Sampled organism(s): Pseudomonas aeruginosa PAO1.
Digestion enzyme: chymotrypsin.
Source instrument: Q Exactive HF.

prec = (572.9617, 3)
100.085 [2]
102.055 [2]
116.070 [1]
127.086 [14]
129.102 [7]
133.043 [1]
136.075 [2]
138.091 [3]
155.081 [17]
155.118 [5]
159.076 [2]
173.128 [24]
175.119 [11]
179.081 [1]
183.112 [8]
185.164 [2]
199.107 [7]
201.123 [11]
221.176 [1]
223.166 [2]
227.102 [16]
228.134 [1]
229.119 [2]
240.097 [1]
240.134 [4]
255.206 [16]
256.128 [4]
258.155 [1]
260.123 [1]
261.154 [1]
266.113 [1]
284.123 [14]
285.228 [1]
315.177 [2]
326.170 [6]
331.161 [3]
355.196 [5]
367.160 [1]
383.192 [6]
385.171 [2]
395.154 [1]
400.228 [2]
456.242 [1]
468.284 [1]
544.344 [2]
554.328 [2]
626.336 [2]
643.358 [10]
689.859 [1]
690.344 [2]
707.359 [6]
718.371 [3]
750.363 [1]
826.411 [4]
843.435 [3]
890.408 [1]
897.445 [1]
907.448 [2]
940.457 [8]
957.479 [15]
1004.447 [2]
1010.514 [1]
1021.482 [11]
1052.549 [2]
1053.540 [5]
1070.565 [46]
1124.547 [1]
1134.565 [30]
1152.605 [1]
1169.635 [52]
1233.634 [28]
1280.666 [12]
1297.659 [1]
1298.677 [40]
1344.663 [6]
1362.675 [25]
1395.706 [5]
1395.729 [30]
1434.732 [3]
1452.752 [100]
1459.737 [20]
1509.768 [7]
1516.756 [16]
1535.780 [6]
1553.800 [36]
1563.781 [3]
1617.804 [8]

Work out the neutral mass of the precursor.
Evaluating 3 × (m/z − 1.00728) gives 1715.863 Da.

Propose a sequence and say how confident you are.
- VTGPEVINAESRAAM[Oxidation]R (prob. 0.99)

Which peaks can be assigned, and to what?
1452.752 y14-CH4SO+, 1169.635 y11-CH4SO+, 1070.565 y10-CH4SO+, 1298.677 y12-CH4SO+, 1553.800 y15-CH4SO+, 1134.565 y10+, 1395.729 b14+, 1233.634 y11+, 1362.675 y12+, 173.128 a2+, 1459.737 y13+, 1516.756 y14+, 957.479 y9-CH4SO+, 284.123 internal GPE, 201.123 b2+, 175.119 y1+, 1021.482 y9+, 643.358 y6-CH4SO+, 1617.804 y15+, 183.112 b2-H2O+, 707.359 y6+, 326.170 internal PEV, 383.192 internal GPEV, 1344.663 y12-H2O+, 355.196 b4+, 240.134 b3-H2O+, 256.128 internal TGP, 102.055 imm E, 1004.447 y9-NH3+, 400.228 y4-CH4SO+, 907.448 y8+, 315.177 internal SRA, 385.171 internal TGPE, 266.113 internal GPE-H2O, 890.408 y8-NH3+, 456.242 internal EVIN, 750.363 y14-NH3++, 1010.514 b10+, 258.155 y2-CH4SO+

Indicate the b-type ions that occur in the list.
b2, b4, b10 and b14.

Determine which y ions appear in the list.
y1, y6, y8, y9, y10, y11, y12, y13, y14 and y15.

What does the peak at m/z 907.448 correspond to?
The peak at m/z 907.448 is the ion y8+, which here means the last 8 residues (AESRAAMR), charge 1+.